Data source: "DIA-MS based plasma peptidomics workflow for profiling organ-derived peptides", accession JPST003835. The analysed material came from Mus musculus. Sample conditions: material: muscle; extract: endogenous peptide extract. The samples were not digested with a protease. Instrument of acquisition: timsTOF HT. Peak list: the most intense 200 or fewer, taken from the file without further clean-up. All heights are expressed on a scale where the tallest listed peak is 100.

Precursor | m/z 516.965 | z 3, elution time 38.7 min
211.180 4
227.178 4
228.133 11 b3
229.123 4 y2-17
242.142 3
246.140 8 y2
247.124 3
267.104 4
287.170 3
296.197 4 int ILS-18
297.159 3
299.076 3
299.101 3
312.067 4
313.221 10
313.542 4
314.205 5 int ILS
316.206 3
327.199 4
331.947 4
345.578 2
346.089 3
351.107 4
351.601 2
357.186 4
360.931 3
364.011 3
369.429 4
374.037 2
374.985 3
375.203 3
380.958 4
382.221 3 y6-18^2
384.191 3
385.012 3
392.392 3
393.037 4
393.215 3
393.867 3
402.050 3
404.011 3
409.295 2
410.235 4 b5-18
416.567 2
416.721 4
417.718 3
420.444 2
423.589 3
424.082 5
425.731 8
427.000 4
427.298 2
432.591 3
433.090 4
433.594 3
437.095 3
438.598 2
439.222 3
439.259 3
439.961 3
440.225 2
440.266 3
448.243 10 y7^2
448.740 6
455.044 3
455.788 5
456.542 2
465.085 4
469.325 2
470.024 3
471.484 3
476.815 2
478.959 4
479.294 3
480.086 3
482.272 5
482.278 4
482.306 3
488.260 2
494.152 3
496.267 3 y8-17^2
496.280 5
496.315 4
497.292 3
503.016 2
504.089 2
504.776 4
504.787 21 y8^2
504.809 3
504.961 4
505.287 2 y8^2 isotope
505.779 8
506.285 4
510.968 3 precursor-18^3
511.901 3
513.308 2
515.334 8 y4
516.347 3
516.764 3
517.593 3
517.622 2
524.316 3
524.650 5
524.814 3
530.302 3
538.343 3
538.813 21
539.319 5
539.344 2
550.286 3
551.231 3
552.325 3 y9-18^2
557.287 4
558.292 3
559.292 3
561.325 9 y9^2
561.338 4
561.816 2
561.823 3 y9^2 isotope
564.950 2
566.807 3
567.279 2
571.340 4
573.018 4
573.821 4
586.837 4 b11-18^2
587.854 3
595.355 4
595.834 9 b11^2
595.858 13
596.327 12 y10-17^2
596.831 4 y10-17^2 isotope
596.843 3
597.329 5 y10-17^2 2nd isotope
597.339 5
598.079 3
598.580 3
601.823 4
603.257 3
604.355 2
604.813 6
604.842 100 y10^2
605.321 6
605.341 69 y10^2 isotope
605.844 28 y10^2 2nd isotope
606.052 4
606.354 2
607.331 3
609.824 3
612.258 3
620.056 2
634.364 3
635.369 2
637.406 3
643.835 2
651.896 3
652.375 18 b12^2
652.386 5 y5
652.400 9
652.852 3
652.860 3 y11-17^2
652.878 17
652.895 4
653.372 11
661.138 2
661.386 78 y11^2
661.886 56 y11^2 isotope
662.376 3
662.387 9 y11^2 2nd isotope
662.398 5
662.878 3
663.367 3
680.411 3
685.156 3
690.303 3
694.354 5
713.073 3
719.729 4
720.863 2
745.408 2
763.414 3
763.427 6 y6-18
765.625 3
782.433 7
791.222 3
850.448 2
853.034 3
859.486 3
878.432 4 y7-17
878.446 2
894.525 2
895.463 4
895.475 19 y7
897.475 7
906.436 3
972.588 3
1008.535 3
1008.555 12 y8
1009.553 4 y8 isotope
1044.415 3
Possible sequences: {"GGILSLINEHRILN": "99%"}
Chemical formula: C68H117N21O20; Backbone bonds with an ion: 9 of 13; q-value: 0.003; Measured neutral mass: 1547.873 Da; Stretches of unproven order: G1-I3, N8-E9, L13-N14